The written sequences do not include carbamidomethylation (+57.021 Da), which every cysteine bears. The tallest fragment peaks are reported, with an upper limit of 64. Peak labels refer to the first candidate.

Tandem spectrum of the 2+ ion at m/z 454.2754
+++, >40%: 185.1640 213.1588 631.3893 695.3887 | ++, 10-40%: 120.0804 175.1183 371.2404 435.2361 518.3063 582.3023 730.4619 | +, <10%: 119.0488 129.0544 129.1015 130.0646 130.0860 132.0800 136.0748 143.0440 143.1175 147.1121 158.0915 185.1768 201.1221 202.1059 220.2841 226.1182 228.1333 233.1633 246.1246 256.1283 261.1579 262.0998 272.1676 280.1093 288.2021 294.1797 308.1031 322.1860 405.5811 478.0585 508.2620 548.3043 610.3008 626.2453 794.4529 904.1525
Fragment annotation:
m/z 175.1183: y1
m/z 435.2361: y3
m/z 582.3023: y4
m/z 695.3887: y5
m/z 794.4529: y6
m/z 213.1588: b2
m/z 158.0915: y1-NH3
m/z 371.2404: y3-CH4SO
m/z 518.3063: y4-CH4SO
m/z 631.3893: y5-CH4SO
m/z 730.4619: y6-CH4SO
m/z 185.1640: a2
m/z 233.1633: internal-LF-CO
m/z 261.1579: internal-LF
m/z 120.0804: imm F
Proposed peptide: LVLFLM[+15.9949]R
Match probability: 0.99
Mods: oxidation on M6
Molecular formula: C43H74N10O9S
Explained intensity: 80%
Cleavages seen: 5 of 6
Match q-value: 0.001
From protein: DOCK family protein (zizC, Q554I8)
Location: 1247-1253
Organism: Dictyostelium discoideum
Measured neutral mass: 906.536 Da

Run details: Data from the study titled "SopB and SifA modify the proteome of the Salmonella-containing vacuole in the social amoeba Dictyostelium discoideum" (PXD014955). The study covers Dictyostelium discoideum and Salmonella enterica subsp. enterica serovar Typhimurium str. 14028S. Recorded for this sample: fraction: gel slice 2. The protease here was trypsin. The spectra come from Q Exactive, and fragmentation was by HCD.